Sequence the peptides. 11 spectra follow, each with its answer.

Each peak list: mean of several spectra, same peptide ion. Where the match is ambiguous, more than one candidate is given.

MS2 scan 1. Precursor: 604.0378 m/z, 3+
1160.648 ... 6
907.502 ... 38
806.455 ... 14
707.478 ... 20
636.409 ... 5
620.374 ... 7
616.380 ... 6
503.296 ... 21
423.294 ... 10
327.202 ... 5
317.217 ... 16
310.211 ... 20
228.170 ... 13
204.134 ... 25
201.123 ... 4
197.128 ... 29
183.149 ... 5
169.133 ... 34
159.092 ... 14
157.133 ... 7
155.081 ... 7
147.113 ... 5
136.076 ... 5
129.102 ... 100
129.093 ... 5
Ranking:
1) VKPVLLGPVTW(kyn)LWLGK (0.95)
Chemical formula: C90H144N20O19
Monoisotopic mass: 1809.0917 Da
Matched intensity: 91%
Bonds covered: 10 of 15
Protein: 5-methyltetrahydropteroyltriglutamate--homocysteine methyltransferase (metE, P25665)
Taxon: Escherichia coli
Explained peaks: y1 (147.113); y2 (204.134); y3 (317.217); y4 (503.296); y5 (616.380); y6 (806.455); y7 (907.502); y10 (1160.648); b2 (228.170); b7 (707.478); y1-H2O (129.102); internal-GP (155.081); internal-PV-CO (169.133); internal-PV (197.128); internal-VT (201.123); internal-PVL (310.211); internal-PVLL (423.294); immonium W (159.092)

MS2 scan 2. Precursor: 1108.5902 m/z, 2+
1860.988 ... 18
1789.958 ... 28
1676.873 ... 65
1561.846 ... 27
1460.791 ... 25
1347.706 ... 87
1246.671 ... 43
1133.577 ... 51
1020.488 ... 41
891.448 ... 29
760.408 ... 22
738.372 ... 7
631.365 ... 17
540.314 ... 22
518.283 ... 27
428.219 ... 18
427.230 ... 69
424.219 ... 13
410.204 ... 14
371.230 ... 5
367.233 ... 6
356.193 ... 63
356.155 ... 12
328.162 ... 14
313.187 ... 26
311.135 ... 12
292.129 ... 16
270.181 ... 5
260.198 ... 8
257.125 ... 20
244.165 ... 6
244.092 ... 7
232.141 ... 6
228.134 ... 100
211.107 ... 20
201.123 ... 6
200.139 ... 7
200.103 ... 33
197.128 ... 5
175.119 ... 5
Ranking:
1) VQQAIDTITLLQ(deam)MEIEELK (0.99)
Chemical formula: C97H166N22O34S
Monoisotopic mass: 2215.1658 Da
Matched intensity: 90%
Bonds covered: 15 of 18
Protein: Cell division protein ZapB (zapB, P0AF36)
Taxon: Escherichia coli
Explained peaks: y2 (260.198); y4 (518.283); y5 (631.365); y6 (760.408); y7 (891.448); y8 (1020.488); y9 (1133.577); y10 (1246.671); y11 (1347.706); y12 (1460.791); y13 (1561.846); y14 (1676.873); y15 (1789.958); y16 (1860.988); b2 (228.134); b3 (356.193); b4 (427.230); b5 (540.314); y3-H2O (371.230); b2-NH3 (211.107); b4-NH3 (410.204); b7-H2O (738.372); a2 (200.139); internal-QA (200.103); internal-QQ (257.125); internal-QAI (313.187); internal-QQA (328.162); internal-QAID (428.219)

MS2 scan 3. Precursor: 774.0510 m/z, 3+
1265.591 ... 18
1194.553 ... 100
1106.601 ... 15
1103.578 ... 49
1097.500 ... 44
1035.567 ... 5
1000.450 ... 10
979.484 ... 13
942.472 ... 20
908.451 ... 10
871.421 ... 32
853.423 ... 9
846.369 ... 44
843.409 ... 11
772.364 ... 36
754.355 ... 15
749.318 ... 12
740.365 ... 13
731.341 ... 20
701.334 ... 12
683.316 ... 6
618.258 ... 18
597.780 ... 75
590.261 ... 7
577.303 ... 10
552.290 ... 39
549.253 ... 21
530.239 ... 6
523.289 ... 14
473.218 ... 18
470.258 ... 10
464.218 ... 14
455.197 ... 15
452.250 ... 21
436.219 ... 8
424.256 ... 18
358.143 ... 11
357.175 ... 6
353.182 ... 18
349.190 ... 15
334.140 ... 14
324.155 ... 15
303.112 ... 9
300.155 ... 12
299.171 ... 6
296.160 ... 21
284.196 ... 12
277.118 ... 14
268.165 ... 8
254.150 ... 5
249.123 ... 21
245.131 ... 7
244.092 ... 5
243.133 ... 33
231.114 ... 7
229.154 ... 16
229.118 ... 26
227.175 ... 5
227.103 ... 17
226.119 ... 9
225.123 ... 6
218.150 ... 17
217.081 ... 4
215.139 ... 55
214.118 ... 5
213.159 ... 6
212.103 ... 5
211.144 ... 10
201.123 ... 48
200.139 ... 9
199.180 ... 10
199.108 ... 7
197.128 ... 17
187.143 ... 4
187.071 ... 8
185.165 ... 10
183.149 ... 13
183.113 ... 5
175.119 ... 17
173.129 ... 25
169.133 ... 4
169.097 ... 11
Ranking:
1) ELAGVAGCAVAIAPPEMYIDMAK (0.99)
Chemical formula: C102H166N24O31S3
Monoisotopic mass: 2319.1313 Da
Matched intensity: 61%
Bonds covered: 14 of 22
Protein: Triosephosphate isomerase (tpiA, P0A858)
Taxon: Escherichia coli
Explained peaks: y2 (218.150); y3 (349.190); y4 (464.218); y5 (577.303); y6 (740.365); y8 (1000.450); y9 (1097.500); y9++ (549.253); y10 (1194.553); y10++ (597.780); y11 (1265.591); b2 (243.133); b5 (470.258); b8 (701.334); b9 (772.364); b11 (942.472); y2-H2O (200.139); y2-NH3 (201.123); b2-H2O (225.123); b3-H2O (296.160); b4-H2O (353.182); b5-H2O (452.250); b6-H2O (523.289); b8-H2O (683.316); b9-H2O (754.355); b10-H2O (853.423); a2 (215.139); internal-AP (169.097); internal-PE-CO (199.108); internal-PE (227.103); internal-ID (229.118); internal-VAI (284.196); internal-AGVA (299.171); internal-AGCA (303.112); internal-PPE (324.155); internal-PEM (358.143); internal-PPEM (455.197); internal-PPEMY (618.258); internal-PPEMYI (731.341); internal-PEMYID (749.318)

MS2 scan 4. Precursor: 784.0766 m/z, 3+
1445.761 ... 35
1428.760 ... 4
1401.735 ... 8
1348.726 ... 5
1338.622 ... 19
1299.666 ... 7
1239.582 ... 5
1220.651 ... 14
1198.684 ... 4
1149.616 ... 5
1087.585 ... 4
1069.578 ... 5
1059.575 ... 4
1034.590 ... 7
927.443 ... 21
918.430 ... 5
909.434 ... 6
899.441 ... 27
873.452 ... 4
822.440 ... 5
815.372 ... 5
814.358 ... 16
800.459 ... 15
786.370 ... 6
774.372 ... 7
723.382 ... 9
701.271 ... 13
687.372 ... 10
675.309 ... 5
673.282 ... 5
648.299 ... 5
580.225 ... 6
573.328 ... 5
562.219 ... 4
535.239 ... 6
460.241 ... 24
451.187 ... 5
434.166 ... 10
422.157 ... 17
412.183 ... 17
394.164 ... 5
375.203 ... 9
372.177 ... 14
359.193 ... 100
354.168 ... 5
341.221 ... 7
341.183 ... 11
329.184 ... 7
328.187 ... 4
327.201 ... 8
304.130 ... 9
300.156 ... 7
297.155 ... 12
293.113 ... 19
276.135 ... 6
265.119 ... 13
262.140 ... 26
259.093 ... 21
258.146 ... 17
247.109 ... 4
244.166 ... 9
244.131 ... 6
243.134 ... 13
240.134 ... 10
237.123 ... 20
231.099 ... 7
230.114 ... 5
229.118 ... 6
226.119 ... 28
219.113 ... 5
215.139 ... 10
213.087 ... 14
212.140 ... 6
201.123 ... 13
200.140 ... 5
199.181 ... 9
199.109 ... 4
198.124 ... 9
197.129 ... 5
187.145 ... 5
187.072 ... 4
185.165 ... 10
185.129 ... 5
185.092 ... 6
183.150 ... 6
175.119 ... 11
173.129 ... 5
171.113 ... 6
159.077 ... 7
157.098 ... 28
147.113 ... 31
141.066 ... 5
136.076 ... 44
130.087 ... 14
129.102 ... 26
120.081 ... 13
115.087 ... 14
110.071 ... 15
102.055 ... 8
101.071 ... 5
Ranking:
1) VGTYEELIPQADLVINLTPDK plus a sodium ion in place of a proton (+21.982 Da), site not determined (0.99)
Protein: Ketol-acid reductoisomerase (NADP(+)) (ilvC, P05793)
Taxon: Escherichia coli
Explained peaks: y1 (147.113); y2 (262.140); y3 (359.193); y4 (460.241); y5 (573.328); y6 (687.372); y7 (800.459); y11 (1198.684); b2 (157.098); b3 (258.146); b6 (701.271); b7 (814.358); b8 (927.443); b12 (1338.622); y1-NH3 (130.087); y2-H2O (244.131); y3-H2O (341.183); b3-H2O (240.134); b8-H2O (909.434); a2 (129.102); a6 (673.282); a7 (786.370); a8 (899.441); internal-PQA (297.155); internal-ADL (300.156); internal-VIN (327.201); internal-DLV (328.187); internal-NLT (329.184); internal-INL (341.221); internal-E(na)EL (394.164); internal-PQAD (412.183); immonium Q (101.071); immonium E (102.055); immonium Y (136.076); b7 iso1 (815.372)

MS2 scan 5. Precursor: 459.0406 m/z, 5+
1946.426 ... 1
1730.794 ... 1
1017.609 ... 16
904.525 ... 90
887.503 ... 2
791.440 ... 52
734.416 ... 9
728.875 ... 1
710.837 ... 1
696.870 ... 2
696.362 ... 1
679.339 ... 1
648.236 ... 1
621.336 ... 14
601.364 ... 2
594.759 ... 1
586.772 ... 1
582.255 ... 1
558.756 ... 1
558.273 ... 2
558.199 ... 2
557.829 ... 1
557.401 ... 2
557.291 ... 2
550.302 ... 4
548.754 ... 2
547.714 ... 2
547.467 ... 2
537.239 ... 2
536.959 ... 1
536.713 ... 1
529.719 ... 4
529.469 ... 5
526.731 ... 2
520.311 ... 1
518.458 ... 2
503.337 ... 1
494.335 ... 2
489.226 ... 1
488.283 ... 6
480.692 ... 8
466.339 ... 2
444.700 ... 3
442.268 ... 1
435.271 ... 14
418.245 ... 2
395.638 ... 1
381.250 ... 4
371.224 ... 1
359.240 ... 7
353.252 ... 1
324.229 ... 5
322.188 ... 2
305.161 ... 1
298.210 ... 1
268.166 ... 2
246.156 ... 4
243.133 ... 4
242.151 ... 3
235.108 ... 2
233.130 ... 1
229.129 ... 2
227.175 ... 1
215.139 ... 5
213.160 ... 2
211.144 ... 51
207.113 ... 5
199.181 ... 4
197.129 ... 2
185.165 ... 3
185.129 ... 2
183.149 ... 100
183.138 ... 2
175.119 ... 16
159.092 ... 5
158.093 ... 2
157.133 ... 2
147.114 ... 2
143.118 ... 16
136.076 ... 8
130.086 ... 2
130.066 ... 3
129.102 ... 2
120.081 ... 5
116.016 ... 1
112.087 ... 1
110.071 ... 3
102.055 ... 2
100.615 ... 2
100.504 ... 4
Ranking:
1) M(ox)FENITAAPADPILGLADLFR (0.95)
Chemical formula: C104H163N25O31S
Monoisotopic mass: 2290.1668 Da
Matched intensity: 73%
Bonds covered: 10 of 20
Protein: Aspartate aminotransferase (aspC, P00509)
Taxon: Escherichia coli
Explained peaks: y1 (175.119); y2 (322.188); y3 (435.271); y4 (550.302); y5 (621.336); y6 (734.416); y7 (791.440); y8 (904.525); y9 (1017.609); y10++ (557.829); y1-NH3 (158.093); y2-NH3 (305.161); y3-NH3 (418.245); y8-NH3 (887.503); internal-LA-CO (157.133); internal-PI-CO (183.149); internal-LA (185.129); internal-IT-H2O (197.129); internal-IL-CO (199.181); internal-PI (211.144); internal-IT (215.139); internal-IL (227.175); internal-GLA (242.151); internal-PIL (324.229); internal-PILG (381.250); internal-PILGL (494.335); immonium E (102.055); immonium R-NH3 (112.087); immonium F (120.081)

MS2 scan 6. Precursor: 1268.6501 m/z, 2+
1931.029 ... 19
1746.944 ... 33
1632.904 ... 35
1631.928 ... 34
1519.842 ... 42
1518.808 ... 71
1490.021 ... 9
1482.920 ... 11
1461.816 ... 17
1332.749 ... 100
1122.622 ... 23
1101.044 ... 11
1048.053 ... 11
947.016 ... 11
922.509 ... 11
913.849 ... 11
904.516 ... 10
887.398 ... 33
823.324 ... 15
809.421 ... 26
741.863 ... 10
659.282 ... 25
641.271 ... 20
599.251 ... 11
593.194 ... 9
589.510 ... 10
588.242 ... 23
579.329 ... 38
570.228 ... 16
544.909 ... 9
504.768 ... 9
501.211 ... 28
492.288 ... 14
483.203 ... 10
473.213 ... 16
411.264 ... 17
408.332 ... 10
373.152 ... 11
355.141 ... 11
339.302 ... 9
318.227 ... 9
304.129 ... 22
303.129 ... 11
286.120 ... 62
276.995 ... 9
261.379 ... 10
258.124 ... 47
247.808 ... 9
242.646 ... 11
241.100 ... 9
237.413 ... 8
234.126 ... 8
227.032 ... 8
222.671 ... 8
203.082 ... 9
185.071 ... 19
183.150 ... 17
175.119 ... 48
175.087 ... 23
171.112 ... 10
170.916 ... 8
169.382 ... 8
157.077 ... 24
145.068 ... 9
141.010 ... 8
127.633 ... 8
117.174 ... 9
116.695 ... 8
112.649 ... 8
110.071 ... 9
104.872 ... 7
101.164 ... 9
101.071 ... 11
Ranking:
1) W(ox)TSQSALDLGEPLSLITESVFAR (0.99)
Chemical formula: C113H178N28O38
Monoisotopic mass: 2535.2857 Da
Matched intensity: 54%
Bonds covered: 13 of 22
Protein: 6-phosphogluconate dehydrogenase, decarboxylating (gnd, P00350)
Taxon: Escherichia coli
Explained peaks: y1 (175.119); y4 (492.288); y5 (579.329); y7 (809.421); y8 (922.509); y10 (1122.622); y12 (1332.749); y13 (1461.816); y14 (1518.808); y15 (1631.928); y16 (1746.944); y18 (1931.029); b2 (304.129); y8-H2O (904.516); b2-H2O (286.120); b3-H2O (373.152); b4-H2O (501.211); b5-H2O (588.242); b6-H2O (659.282); b8-H2O (887.398); a1 (175.087); internal-LG (171.112); internal-SQS (303.129); internal-PLSL (411.264); immonium Q (101.071)

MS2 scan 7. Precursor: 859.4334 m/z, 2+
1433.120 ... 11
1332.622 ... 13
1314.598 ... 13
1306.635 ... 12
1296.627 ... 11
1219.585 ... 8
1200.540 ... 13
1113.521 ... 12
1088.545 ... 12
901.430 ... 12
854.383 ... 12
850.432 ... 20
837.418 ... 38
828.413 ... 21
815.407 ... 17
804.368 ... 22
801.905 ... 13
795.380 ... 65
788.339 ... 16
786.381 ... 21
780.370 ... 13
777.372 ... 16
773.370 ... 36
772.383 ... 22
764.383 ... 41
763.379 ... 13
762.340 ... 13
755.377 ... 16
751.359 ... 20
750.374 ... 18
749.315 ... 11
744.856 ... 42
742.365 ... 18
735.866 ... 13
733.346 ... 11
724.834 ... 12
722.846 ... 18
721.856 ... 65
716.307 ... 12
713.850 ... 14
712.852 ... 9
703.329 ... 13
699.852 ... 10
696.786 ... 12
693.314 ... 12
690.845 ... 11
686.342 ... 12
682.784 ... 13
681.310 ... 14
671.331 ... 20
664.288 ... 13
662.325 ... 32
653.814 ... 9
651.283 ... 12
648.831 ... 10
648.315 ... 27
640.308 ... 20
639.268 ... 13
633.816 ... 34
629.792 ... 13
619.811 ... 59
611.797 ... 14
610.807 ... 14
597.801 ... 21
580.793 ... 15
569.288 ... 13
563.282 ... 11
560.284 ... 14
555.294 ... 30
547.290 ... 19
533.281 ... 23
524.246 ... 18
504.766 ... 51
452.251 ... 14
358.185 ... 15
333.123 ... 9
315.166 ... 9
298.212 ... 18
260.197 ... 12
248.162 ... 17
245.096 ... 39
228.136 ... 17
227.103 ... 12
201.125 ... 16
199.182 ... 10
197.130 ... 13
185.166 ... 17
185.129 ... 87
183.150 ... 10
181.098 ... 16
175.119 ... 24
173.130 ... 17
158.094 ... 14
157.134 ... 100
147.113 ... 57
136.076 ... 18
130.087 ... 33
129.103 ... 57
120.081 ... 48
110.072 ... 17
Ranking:
1) ALLNSMVIGVTEGFTK + a potassium ion in place of a proton (+37.956 Da) (site open) (0.99)
Protein: Large ribosomal subunit protein uL6 (rplF, P0AG55)
Taxon: Escherichia coli
Explained peaks: y1 (147.113); y2 (248.162); y4 (452.251); y10 (1088.545); y11 (1219.585); y12++ (653.814); b2 (185.129); b3 (298.212); y1-H2O (129.103); y1-NH3 (130.087); y15-NH3++ (815.407); a2 (157.134); precursor-H2O++ (850.432); internal-LNS (315.166); internal-NSM (333.123); immonium F (120.081)

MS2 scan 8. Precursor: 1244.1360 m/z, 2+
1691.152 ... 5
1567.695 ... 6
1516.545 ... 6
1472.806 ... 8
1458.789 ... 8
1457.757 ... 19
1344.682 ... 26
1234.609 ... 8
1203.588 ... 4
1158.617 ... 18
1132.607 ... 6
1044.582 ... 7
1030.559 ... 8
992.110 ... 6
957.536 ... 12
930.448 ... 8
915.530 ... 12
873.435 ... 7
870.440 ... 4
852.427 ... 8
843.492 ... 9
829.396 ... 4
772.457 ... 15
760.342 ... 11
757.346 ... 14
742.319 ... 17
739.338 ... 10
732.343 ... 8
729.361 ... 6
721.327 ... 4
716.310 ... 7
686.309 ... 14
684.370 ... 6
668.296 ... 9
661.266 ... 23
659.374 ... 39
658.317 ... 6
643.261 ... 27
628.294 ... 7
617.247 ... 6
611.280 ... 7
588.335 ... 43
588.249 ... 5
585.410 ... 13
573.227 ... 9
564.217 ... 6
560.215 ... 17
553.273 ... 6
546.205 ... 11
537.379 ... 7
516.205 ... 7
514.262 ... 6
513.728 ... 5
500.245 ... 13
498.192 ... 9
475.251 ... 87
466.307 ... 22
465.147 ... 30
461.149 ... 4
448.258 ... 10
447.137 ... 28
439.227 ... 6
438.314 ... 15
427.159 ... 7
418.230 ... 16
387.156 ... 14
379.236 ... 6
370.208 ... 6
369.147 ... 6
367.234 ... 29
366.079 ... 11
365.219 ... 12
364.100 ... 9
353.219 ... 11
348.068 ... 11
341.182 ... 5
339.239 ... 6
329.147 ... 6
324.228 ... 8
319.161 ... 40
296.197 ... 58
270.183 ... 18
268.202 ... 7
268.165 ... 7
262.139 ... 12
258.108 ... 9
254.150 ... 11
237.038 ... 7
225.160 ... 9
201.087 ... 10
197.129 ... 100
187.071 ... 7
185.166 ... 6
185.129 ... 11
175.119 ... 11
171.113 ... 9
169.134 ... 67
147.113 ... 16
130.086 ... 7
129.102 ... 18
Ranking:
1) (cm)-LSVPTIC(cm)TVIGEGGSGGALAIGVGDK (0.99)
Chemical formula: C106H179N27O39S
Monoisotopic mass: 2486.2574 Da
Matched intensity: 29%
Bonds covered: 13 of 25
Explained peaks: y1 (147.113); y2 (262.139); y3 (319.161); y4 (418.230); y5 (475.251); y6 (588.335); y7 (659.374); y8 (772.457); y9 (843.492); y11 (957.536); y14 (1158.617); y16 (1344.682); y17 (1457.757); y1-H2O (129.102); y1-NH3 (130.086); internal-VIG (270.183); internal-GVGD (329.147)

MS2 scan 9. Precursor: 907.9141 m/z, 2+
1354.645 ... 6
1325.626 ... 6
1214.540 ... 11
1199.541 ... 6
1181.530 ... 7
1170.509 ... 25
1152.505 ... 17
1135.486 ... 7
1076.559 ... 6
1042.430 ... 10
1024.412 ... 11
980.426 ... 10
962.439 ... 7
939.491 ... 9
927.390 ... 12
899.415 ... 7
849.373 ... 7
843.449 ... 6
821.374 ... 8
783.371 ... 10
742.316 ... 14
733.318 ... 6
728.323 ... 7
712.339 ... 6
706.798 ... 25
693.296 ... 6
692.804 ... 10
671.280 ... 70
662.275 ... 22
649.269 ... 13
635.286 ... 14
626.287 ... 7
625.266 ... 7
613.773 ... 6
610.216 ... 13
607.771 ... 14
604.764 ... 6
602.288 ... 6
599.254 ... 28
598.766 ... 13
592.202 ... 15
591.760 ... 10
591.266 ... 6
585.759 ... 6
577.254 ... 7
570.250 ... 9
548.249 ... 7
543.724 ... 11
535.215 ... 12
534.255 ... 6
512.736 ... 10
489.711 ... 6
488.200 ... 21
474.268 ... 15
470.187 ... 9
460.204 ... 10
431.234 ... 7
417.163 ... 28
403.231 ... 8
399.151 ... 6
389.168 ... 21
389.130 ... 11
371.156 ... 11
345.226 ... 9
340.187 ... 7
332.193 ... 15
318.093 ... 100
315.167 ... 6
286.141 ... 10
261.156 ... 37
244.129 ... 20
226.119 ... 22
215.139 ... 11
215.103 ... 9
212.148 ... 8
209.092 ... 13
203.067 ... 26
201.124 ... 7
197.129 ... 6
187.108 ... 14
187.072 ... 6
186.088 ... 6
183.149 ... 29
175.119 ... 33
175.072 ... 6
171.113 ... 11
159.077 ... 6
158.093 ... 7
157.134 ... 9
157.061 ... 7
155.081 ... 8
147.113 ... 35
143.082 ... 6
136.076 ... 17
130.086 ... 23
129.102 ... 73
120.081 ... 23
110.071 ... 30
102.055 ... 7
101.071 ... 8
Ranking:
1) SDDVALPLEFTDAAANK, carrying a potassium ion in place of a proton (+37.956 Da) at an undetermined site (0.99)
Protein: Iron-sulfur cluster insertion protein ErpA (erpA, P0ACC3)
Taxon: Escherichia coli
Explained peaks: y1 (147.113); y2 (261.156); y3 (332.193); y4 (403.231); y5 (474.268); y11 (1214.540); b2 (203.067); b3 (318.093); b4 (417.163); b5 (488.200); y1-H2O (129.102); y1-NH3 (130.086); y2-NH3 (244.129); y3-NH3 (315.167); b4-H2O (399.151); b5-H2O (470.187); a2 (175.072); a4 (389.168); a5 (460.204); internal-DVA (286.141); internal-PLE (340.187); immonium E (102.055); immonium F (120.081)

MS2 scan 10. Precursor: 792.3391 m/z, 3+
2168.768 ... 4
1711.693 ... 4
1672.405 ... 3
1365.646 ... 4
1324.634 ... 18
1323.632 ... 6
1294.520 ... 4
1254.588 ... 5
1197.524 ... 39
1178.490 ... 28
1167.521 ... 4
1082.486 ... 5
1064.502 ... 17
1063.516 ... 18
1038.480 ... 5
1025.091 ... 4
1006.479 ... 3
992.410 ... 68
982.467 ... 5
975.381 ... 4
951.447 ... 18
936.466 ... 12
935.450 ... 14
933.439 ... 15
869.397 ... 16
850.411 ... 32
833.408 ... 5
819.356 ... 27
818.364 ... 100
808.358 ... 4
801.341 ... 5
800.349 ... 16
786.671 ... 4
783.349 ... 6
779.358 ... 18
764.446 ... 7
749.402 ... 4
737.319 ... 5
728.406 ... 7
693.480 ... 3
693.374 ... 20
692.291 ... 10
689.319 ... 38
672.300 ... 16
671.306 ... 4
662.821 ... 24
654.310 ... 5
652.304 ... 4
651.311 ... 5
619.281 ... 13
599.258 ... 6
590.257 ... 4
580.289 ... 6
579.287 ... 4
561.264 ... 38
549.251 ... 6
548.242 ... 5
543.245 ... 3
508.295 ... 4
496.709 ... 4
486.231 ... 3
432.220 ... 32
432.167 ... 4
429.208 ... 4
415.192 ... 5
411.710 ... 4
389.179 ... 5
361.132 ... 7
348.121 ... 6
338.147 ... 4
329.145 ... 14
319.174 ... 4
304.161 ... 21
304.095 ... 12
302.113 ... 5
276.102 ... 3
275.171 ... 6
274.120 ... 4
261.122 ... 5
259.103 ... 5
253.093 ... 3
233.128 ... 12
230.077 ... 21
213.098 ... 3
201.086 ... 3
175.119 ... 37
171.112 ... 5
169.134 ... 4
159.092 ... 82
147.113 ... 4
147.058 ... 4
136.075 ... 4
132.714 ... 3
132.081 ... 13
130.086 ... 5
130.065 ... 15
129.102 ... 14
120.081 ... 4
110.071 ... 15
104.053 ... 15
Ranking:
1) IGEVHDGAATMDWM(carb)EQEQER (0.99)
Chemical formula: C97H147N29O37S2
Monoisotopic mass: 2373.9954 Da
Matched intensity: 63%
Bonds covered: 14 of 19
Protein: Elongation factor G (fusA, P0A6M8)
Taxon: Escherichia coli
Explained peaks: y1 (175.119); y2 (304.161); y3 (432.220); y4 (561.264); y5 (689.319); y6 (818.364); y7 (992.410); y7++ (496.709); y8 (1178.490); b2 (171.112); b6 (651.311); b8 (779.358); b9 (850.411); b10 (951.447); b11 (1082.486); b12 (1197.524); b12++ (599.258); b13++ (692.291); y3-NH3 (415.192); y4-H2O (543.245); y5-H2O (671.306); y5-NH3 (672.300); y6-H2O (800.349); y6-NH3 (801.341); y7-NH3 (975.381); b10-H2O (933.439); b12-H2O++ (590.257); precursor-NH3+++ (786.671); internal-HD (253.093); internal-DW-CO (274.120); internal-M(carb)E-CO (276.102); internal-DW (302.113); internal-M(carb)E (304.095); internal-TMD (348.121); internal-WM(carb) (361.132); immonium M (104.053); immonium H (110.071); immonium W (159.092); b6 iso1 (652.304); y6 iso1 (819.356)

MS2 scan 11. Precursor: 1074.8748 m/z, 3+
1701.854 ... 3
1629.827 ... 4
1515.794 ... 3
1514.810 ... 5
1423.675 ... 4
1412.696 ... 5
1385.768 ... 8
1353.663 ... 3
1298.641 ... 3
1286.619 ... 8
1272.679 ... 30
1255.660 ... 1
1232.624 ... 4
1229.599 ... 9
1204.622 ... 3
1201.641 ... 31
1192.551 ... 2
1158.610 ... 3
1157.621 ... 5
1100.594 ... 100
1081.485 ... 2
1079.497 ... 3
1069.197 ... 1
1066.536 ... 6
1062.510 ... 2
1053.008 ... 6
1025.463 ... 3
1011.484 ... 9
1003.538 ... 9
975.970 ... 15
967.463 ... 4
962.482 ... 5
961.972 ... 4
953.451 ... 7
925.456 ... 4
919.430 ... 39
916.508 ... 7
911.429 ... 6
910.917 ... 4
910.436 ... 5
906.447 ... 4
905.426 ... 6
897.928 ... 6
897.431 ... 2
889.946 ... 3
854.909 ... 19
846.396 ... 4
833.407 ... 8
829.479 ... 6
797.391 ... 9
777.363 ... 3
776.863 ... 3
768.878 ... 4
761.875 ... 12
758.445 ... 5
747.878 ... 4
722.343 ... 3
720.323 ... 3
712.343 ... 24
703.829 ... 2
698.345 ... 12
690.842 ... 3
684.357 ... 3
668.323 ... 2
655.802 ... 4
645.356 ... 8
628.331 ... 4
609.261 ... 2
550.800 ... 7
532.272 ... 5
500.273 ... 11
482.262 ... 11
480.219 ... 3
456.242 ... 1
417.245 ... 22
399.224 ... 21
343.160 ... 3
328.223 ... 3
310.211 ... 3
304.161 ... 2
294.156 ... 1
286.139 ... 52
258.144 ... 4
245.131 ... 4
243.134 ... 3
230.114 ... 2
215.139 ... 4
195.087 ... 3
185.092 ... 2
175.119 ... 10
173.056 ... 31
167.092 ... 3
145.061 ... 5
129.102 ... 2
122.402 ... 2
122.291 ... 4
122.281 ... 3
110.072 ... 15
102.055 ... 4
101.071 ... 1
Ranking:
1) (carb)-ELLTQMGHLYGHVADELATPSSAILDIER (0.99)
Chemical formula: C140H224N38O47S
Monoisotopic mass: 3221.6027 Da
Matched intensity: 83%
Bonds covered: 27 of 28
Protein: Aspartate-semialdehyde dehydrogenase (asd, P0A9Q9)
Taxon: Escherichia coli
Explained peaks: y1 (175.119); y2 (304.161); y3 (417.245); y4 (532.272); y5 (645.356); y6 (758.445); y7 (829.479); y8 (916.508); y9 (1003.538); y10 (1100.594); y10++ (550.800); y11 (1201.641); y12 (1272.679); y13 (1385.768); y14 (1514.810); y15 (1629.827); y23++ (1232.624); y26++ (1412.696); b1 (173.056); b2 (286.139); b3 (399.224); b4 (500.273); b5 (628.331); b8 (953.451); b9 (1066.536); b10 (1229.599); b11 (1286.619); b12 (1423.675); b12++ (712.343); b13++ (761.875); b14++ (797.391); b15++ (854.909); b16++ (919.430); b17++ (975.970); b18++ (1011.484); y12-NH3 (1255.660); y25-NH3++ (1353.663); b4-H2O (482.262); b12-NH3++ (703.829); b15-NH3++ (846.396); b16-NH3++ (910.917); b17-NH3++ (967.463); b19-H2O++ (1053.008); a1 (145.061); a2 (258.144); a8 (925.456); precursor-NH3+++ (1069.197); internal-GH-CO (167.092); internal-PS (185.092); internal-GH (195.087); internal-LT (215.139); internal-TQ (230.114); internal-EL (243.134); internal-GHV (294.156); internal-LLT-H2O (310.211); internal-LLT (328.223); internal-PSSA (343.160); internal-PSSAI (456.242); immonium Q (101.071); immonium E (102.055); immonium H (110.072); b16-NH3++ iso1 (911.429); y14 iso1 (1515.794)

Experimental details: Sample origin: Escherichia coli. Fragmentation = HCD.